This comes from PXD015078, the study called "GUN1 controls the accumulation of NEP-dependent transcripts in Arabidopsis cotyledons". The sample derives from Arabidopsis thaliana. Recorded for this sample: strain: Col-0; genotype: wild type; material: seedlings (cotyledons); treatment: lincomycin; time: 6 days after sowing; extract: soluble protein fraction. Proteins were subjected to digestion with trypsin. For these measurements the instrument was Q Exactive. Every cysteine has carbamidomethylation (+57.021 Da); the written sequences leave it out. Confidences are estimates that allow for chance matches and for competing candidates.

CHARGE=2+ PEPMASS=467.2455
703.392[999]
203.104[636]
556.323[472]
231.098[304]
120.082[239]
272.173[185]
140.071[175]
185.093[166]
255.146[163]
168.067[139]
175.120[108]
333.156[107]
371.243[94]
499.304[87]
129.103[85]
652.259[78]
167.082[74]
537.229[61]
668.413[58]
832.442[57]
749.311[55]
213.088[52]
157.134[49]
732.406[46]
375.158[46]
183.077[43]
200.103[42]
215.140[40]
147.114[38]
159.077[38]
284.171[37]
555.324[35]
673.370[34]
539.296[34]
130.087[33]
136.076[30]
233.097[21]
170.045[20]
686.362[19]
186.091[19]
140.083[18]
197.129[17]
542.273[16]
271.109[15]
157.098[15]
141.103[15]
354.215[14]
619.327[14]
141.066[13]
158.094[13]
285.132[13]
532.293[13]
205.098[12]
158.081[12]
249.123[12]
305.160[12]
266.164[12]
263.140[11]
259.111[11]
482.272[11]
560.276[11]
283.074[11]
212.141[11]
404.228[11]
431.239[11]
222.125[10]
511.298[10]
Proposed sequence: TEFGQVPR
Probability correct: 99%
PTMs: none
Elemental formula: C41H64N12O13
Calculated monoisotopic mass: 932.4716 Da
Precursor error: +5.2 ppm
Matched intensity: 68%
Backbone bonds with an ion: 7 of 7
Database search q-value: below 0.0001
Order not fixed by the main ion series: none
Fragment matches: {"Imm-F": 120.082, "y1-NH3": 158.094, "y1": 175.120, "int VP": 197.129, "a2": 203.104, "int FG": 205.098, "b2-H2O": 213.088, "b2": 231.098, "y2-NH3": 255.146, "y2": 272.173, "int FGQ": 333.156, "y3-NH3": 354.215, "y3": 371.243, "y4-NH3": 482.272, "y4": 499.304, "y5-NH3": 539.296, "y5": 556.323, "y6-NH3": 686.362, "y6": 703.392, "y7": 832.442}